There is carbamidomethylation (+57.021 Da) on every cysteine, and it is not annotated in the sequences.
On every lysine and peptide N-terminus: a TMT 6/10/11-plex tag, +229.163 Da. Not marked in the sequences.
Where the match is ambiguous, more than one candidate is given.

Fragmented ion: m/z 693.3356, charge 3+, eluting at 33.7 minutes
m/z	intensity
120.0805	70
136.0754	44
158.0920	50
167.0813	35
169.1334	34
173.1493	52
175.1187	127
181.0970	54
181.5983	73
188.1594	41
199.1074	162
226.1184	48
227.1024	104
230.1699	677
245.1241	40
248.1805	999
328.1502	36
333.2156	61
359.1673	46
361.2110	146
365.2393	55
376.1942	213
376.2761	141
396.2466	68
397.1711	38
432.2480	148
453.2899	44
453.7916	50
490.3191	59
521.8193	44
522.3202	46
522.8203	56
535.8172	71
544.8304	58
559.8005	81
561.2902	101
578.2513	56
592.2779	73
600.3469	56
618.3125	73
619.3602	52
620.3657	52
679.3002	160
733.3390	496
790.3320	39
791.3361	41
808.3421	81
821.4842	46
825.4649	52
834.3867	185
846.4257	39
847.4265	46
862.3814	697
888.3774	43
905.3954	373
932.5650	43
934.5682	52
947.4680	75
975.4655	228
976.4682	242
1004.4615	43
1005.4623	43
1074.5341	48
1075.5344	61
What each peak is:
- 175.1187: y1 +R
- 376.1942: y3 +NS
- 578.2513: y5 +SD
- 679.3002: y6 +T
- 808.3421: y7 +E
- 905.3954: y8 +P
- 1004.4615: y9 +V
- 361.2110: b1 +M
- 432.2480: b2 +A
- 561.2902: b3 +E
- 618.3125: b4 +G
- 733.3390: b5 +D
- 862.3814: b6 +E
- 975.4655: b7 +L
- 1074.5341: b8 +V
- 158.0920: y1-NH3
- 245.1241: y2-NH3
- 359.1673: y3-NH3
- 790.3320: y7-H2O
- 888.3774: y8-NH3
- 333.2156: a1
- 834.3867: a6
- 947.4680: a7
- 199.1074: int(PE-CO)
- 227.1024: int(PE)
- 328.1502: int(PET)
- 230.1699: cleaved tag
- 976.4682: b7 M+1
- 1005.4623: y9 M+1
- 1075.5344: b8 M+1
Peptide call: MAEGDELVVPETSDNSR, 0.99
Elemental formula: C82[13C]4H141N22[15N]O34S
Calculated mass: 2076.9837 Da
Precursor mass error: +0.6 ppm
Explained intensity: 63%
Bond coverage: 14 of 16
Protein: Serine/threonine-protein kinase MRCK alpha (Cdc42bpa, O54874)
Protein positions: 1515-1531
Order not fixed by the main ion series: S13-D14, N15-S16

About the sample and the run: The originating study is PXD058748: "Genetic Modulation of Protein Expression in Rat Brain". The analysed material came from Rattus norvegicus. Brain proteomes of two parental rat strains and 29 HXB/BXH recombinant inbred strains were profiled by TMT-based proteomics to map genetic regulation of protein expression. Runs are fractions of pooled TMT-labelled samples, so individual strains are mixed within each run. Recorded for this sample: material: whole brain. The digesting enzyme was trypsin. Fragmentation by HCD; spectra measured on Orbitrap Fusion.